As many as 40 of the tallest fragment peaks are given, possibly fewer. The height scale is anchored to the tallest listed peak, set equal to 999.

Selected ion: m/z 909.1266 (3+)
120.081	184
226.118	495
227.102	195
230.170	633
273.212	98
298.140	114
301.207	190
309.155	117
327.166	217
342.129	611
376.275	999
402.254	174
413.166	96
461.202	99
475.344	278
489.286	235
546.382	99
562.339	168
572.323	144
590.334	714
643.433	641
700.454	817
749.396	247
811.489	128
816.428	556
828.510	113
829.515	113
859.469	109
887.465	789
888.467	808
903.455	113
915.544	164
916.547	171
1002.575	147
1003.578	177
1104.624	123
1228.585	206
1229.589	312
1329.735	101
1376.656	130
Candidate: no peptide assigned

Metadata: Sample origin: Sus scrofa domesticus. Experimental condition: strain: Large White; material: myocardial tissue. The protein sample was treated with trypsin for digestion. Acquisition details: instrument Orbitrap Fusion, fragmentation HCD.